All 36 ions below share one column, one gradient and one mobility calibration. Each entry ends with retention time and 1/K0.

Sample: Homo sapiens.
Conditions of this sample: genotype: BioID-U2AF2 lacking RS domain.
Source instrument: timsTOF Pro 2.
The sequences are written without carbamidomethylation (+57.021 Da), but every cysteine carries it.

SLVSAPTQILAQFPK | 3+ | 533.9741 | 88.2 min | 0.856
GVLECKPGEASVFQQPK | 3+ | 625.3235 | 55.3 min | 0.938
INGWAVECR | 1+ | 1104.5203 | 48.5 min | 1.422
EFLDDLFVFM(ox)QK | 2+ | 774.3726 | 97.6 min | 1.047
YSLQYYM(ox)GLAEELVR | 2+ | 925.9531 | 91.9 min | 1.130
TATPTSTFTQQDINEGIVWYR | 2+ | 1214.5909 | 81.1 min | 1.277
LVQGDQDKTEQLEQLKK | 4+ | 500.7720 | 40.5 min | 0.817
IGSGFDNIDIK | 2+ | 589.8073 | 61.6 min | 0.939
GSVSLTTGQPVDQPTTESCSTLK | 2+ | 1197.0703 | 57.5 min | 1.279
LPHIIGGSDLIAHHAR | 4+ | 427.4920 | 52.7 min | 0.811
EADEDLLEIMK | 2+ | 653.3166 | 77.7 min | 0.973
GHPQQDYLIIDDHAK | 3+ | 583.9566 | 45.9 min | 0.885
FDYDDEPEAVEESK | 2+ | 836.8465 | 56.0 min | 1.074
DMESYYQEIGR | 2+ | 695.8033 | 62.7 min | 0.986
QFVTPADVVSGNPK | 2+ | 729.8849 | 61.2 min | 1.023
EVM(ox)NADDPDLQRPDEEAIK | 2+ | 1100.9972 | 49.4 min | 1.209
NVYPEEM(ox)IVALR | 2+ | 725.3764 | 67.4 min | 1.040
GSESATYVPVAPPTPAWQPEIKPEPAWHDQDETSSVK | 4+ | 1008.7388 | 77.8 min | 1.153
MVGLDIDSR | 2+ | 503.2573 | 57.9 min | 0.873
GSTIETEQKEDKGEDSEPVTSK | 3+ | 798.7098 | 28.8 min | 0.989
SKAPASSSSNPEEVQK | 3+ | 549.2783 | 28.8 min | 0.862
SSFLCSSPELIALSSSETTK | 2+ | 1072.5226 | 82.8 min | 1.243
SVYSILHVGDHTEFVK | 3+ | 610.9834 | 66.4 min | 0.923
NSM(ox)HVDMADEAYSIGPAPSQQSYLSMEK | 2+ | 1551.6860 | 70.5 min | 1.406
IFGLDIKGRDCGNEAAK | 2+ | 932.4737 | 88.6 min | 1.173
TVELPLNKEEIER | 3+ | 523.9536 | 57.6 min | 0.845
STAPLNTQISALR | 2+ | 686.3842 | 59.8 min | 1.001
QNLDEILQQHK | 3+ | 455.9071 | 52.6 min | 0.782
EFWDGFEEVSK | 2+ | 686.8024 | 76.6 min | 0.978
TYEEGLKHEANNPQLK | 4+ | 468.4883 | 36.4 min | 0.826
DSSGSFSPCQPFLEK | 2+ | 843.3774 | 67.0 min | 1.073
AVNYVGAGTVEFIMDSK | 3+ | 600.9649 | 82.8 min | 0.922
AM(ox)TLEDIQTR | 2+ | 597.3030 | 43.2 min | 0.931
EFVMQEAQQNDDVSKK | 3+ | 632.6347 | 44.0 min | 0.908
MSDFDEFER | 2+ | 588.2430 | 69.8 min | 0.904
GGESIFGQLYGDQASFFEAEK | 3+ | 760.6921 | 89.4 min | 0.976